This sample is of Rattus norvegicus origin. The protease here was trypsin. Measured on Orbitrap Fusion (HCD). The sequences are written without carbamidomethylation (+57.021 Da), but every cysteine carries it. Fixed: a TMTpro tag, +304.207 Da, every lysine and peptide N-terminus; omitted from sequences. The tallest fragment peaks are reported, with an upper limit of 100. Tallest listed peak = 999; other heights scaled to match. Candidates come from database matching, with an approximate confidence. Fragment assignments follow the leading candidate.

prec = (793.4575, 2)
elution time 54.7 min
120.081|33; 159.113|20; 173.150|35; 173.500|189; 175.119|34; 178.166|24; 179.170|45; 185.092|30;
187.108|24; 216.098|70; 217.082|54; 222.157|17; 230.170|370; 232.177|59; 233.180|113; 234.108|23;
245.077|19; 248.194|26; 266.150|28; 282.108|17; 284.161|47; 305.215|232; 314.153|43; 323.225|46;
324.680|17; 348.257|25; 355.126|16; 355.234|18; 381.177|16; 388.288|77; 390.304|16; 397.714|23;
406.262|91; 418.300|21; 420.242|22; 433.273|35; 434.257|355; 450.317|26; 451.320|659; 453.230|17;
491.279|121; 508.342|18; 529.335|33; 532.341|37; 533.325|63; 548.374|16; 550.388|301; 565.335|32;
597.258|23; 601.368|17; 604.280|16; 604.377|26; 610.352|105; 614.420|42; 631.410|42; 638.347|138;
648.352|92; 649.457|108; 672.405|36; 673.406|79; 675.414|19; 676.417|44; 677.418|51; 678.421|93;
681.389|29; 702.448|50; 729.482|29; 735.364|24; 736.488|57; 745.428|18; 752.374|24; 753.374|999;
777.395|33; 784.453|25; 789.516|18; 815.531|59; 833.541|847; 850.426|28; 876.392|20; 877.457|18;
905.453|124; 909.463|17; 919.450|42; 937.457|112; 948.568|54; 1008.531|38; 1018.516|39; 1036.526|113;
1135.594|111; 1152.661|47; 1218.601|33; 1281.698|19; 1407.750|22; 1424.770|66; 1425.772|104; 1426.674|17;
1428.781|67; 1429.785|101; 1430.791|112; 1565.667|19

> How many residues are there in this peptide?
It contains 9 residues.

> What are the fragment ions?
* 451.320 = y1 +K
* 550.388 = y2 +V
* 649.457 = y3 +V
* 736.488 = y4 +S
* 833.541 = y5 +P
* 948.568 = y6 +D
* 1152.661 = y8 +GF
* 434.257 = b1 +E
* 491.279 = b2 +G
* 638.347 = b3 +F
* 753.374 = b4 +D
* 850.426 = b5 +P
* 937.457 = b6 +S
* 1036.526 = b7 +V
* 1135.594 = b8 +V
* 815.531 = y5-H2O
* 735.364 = b4-H2O
* 919.450 = b6-H2O
* 1018.516 = b7-H2O
* 406.262 = a1
* 610.352 = a3
* 909.463 = a6
* 1008.531 = a7
* 784.453 = parent-H2O++
* 159.113 = internal-SV-CO
* 185.092 = internal-PS
* 187.108 = internal-SV
* 266.150 = internal-PSV-H2O
* 284.161 = internal-PSV
* 120.081 = imm(F)
* 305.215 = cleaved tag

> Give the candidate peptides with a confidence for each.
EGFDPSVVK
Chance of being right: 99%
Not ruled out: none close

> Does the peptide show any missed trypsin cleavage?
Missed sites: 0.

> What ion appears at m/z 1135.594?
m/z 1135.594, ion b8, the first 8 residues (EGFDPSVV), charge 1+.

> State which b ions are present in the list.
b1, b2, b3, b4, b5, b6, b7 and b8.